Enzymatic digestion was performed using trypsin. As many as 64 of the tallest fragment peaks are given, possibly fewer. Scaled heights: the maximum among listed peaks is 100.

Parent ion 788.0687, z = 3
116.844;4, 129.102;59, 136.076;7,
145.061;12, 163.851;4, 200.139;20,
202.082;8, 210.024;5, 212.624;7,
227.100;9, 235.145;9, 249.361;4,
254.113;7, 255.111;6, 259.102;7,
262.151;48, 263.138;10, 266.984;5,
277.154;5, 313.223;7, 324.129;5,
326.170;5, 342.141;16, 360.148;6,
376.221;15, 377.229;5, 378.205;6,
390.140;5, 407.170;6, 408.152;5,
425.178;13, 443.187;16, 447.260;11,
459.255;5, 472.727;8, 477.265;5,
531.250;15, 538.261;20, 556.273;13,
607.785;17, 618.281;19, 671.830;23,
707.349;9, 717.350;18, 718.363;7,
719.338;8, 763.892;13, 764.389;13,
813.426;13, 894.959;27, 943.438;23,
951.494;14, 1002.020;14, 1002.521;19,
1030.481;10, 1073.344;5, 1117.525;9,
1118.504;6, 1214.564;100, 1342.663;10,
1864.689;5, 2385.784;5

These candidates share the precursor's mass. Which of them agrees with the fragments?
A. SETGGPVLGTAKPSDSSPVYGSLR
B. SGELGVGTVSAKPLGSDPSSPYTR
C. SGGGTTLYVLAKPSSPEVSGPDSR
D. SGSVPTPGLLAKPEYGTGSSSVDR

The answer is SGGGTTLYVLAKPSSPEVSGPDSR, option C.

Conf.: secure, 99%
Identified fragments:
136.076,immonium Y
145.061,b2
200.139,internal AK
202.082,b3
227.100,internal PE
235.145,internal YV-CO
259.102,b4
262.151,y2
263.138,internal YV
277.154,internal LY
313.223,internal LAK
326.170,internal PEV
342.141,b5-H2O
360.148,b5
376.221,internal LYV
443.187,b6-H2O
447.260,internal YVLA
531.250,y5
556.273,b7-H2O
607.785,y12²⁺
618.281,y6
671.830,y13²⁺
707.349,y14²⁺
717.350,y7
719.338,b8-H2O
763.892,y15²⁺
764.389,y15²⁺+i
813.426,y16²⁺
894.959,y17²⁺
943.438,y9
951.494,y18²⁺
1002.020,y19²⁺
1002.521,b11-H2O
1030.481,y10
1214.564,y12
1342.663,y13